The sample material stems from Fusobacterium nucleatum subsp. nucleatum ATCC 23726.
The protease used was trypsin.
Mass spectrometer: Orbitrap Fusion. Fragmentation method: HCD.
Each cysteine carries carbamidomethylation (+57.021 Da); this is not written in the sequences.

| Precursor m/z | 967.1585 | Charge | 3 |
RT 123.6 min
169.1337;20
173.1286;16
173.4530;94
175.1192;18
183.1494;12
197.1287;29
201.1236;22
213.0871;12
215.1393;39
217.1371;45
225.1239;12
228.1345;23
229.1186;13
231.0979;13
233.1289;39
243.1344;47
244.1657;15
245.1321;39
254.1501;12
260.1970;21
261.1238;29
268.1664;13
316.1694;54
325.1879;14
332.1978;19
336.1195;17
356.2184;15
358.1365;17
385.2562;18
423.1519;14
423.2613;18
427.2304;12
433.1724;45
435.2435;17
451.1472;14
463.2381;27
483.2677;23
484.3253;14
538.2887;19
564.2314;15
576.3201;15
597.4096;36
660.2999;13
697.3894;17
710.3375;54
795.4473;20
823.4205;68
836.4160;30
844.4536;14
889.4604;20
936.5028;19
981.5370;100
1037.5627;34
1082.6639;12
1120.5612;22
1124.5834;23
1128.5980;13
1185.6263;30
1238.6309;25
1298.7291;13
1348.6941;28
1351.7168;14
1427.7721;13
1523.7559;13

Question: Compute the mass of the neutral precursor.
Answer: Computed: 2898.454 Da. Method: (m/z − 1.00728) × 3.

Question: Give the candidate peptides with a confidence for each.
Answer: MIAFIGGAQINPYGDLNSTIIGDDYIK (0.99)

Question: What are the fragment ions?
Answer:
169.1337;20 ?
173.1286;16 ?
173.4530;94 ?
175.1192;18 ?
183.1494;12 ?
197.1287;29 ?
201.1236;22 ?
213.0871;12 ?
215.1393;39 ?
217.1371;45 a2
225.1239;12 ?
228.1345;23 internal IGG
229.1186;13 ?
231.0979;13 ?
233.1289;39 ?
243.1344;47 ?
244.1657;15 ?
245.1321;39 b2
254.1501;12 ?
260.1970;21 y2
261.1238;29 ?
268.1664;13 ?
316.1694;54 b3
325.1879;14 internal INP
332.1978;19 internal IAF
336.1195;17 internal YGD
356.2184;15 ?
358.1365;17 ?
385.2562;18 ?
423.1519;14 ?
423.2613;18 y3
427.2304;12 internal AQIN
433.1724;45 internal PYGD
435.2435;17 a4
451.1472;14 internal GDDY
463.2381;27 b4
483.2677;23 ?
484.3253;14 ?
538.2887;19 y4
564.2314;15 ?
576.3201;15 b5
597.4096;36 ?
660.2999;13 internal PYGDLN
697.3894;17 ?
710.3375;54 y6
795.4473;20 ?
823.4205;68 y7
836.4160;30 ?
844.4536;14 ?
889.4604;20 b9
936.5028;19 y8
981.5370;100 ?
1037.5627;34 y9
1082.6639;12 ?
1120.5612;22 ?
1124.5834;23 y10
1128.5980;13 ?
1185.6263;30 ?
1238.6309;25 y11
1298.7291;13 ?
1348.6941;28 ?
1351.7168;14 y12
1427.7721;13 ?
1523.7559;13 y14

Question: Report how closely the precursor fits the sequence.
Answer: The calculated m/z comes out at 967.1564, for an error of +2.2 ppm.

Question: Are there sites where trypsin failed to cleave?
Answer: It has none.

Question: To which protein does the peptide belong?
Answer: Glutaconate CoA-transferase subunit B (gctB, D5RC24), residues 103 to 129.